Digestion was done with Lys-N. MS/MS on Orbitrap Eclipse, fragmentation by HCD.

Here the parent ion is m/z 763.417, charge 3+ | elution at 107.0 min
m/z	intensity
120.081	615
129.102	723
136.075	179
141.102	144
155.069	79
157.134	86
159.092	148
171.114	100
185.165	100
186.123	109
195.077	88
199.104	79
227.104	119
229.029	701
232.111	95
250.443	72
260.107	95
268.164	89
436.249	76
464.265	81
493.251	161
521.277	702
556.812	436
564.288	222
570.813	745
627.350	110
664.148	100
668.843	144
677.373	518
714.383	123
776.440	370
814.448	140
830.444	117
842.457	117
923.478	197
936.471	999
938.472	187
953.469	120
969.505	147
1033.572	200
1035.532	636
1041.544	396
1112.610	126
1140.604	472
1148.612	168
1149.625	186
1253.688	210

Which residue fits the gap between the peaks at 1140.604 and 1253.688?
The gap equals 113.084 and corresponds to leucine or isoleucine (L/I), which has a residue mass of 113.084.

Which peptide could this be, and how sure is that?
PENFRLLGNVLVC[Carbamidomethyl]VLARNFG (99%)

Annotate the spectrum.
120.081 [imm F] | 171.114 [int. LG] | 199.104 [a2] | 227.104 [b2] | 232.111 [int. VC[Carbamidomethyl]-CO] | 260.107 [int. VC[Carbamidomethyl]] | 464.265 [b8²⁺] | 493.251 [y4] | 521.277 [b9²⁺] | 564.288 [y5] | 570.813 [b10²⁺] | 627.350 [b11²⁺] | 677.373 [y6] | 776.440 [y7] | 814.448 [y15-NH3²⁺] | 936.471 [y8] | 1033.572 [b18²⁺] | 1035.532 [y9] | 1041.544 [b9] | 1140.604 [b10] | 1148.612 [y10] | 1149.625 [y10 iso1] | 1253.688 [b11]